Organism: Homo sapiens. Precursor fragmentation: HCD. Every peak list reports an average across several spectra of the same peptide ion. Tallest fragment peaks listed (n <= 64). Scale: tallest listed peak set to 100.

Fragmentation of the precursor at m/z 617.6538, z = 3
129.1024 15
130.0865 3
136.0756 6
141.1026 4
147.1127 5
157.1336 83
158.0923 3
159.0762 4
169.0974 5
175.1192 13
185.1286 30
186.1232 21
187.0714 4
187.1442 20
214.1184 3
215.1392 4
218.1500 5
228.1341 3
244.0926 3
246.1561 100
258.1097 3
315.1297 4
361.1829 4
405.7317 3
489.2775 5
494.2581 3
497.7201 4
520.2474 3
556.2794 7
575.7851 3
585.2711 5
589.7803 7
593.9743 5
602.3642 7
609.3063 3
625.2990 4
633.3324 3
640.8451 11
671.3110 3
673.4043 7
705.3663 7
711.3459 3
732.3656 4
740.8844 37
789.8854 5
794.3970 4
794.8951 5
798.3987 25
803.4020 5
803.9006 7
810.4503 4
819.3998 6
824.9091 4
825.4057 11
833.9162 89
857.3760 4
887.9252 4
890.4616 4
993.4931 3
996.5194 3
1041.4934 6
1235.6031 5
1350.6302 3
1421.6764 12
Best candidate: AIADAEQRGEHALKDAR
Confidence: confident
Modifications: none
Monoisotopic mass: 1849.9395 Da
Share of listed intensity explained: 76%
Backbone bonds with an ion: 14 of 16
Organism: Homo sapiens
Residues whose order the peaks leave open: Q7-R8, G9-E10
Interpreted peaks: 157.1336 [a2] | 158.0923 [y1-NH3] | 159.0762 [AD-CO internal] | 175.1192 [y1] | 185.1286 [b2] | 187.0714 [AD internal] | 246.1561 [y2] | 258.1097 [EQ internal] | 361.1829 [y3] | 405.7317 [y7++] | 489.2775 [y4] | 556.2794 [y15+++] | 589.7803 [b11++] | 593.9743 [y16+++] | 602.3642 [y5] | 625.2990 [b12++] | 640.8451 [y11++] | 673.4043 [y6] | 705.3663 [y12++] | 732.3656 [y13-NH3++] | 740.8844 [y13++] | 789.8854 [y14-NH3++] | 794.3970 [b15-H2O++] | 794.8951 [b15-NH3++] | 798.3987 [y14++] | 803.4020 [b15++] | 803.9006 [b15++ isotope] | 810.4503 [y7] | 824.9091 [y15-H2O++] | 825.4057 [y15-NH3++] | 833.9162 [y15++] | 890.4616 [y16++] | 996.5194 [y9] | 1041.4934 [b10]